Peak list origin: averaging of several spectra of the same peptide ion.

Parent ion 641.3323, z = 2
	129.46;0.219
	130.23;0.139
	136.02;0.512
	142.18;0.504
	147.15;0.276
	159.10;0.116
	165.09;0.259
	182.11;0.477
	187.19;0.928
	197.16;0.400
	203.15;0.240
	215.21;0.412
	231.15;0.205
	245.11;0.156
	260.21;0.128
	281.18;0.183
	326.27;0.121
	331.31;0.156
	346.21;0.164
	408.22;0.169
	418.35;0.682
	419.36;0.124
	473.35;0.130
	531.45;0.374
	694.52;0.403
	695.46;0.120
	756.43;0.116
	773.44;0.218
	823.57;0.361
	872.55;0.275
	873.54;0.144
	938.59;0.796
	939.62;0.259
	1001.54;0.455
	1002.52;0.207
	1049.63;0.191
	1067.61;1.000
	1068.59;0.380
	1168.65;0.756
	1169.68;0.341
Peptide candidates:
1. ITEDEYISAIK - very strong
PTMs: none; Chemical formula: C57H92N12O21; Intensity explained: 67%; Bonds covered: 10 of 10; Order taken from the database: none
Marked peaks: [(136.02, "immonium Y"), (147.15, "y(1)"), (187.19, "a(2)"), (197.16, "b(2)-H2O"), (215.21, "b(2)"), (260.21, "y(2)"), (326.27, "b(3)-H2O"), (331.31, "y(3)"), (418.35, "y(4)"), (419.36, "y(4) M+1"), (531.45, "y(5)"), (694.52, "y(6)"), (695.46, "y(6) M+1"), (823.57, "y(7)"), (938.59, "y(8)"), (939.62, "y(8) M+1"), (1049.63, "y(9)-H2O"), (1067.61, "y(9)"), (1068.59, "y(9) M+1"), (1168.65, "y(10)"), (1169.68, "y(10) M+1")]

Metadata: Taxon: Zea mays. Frag. method: HCD. The fragment scans are low resolution (about ±0.5 m/z).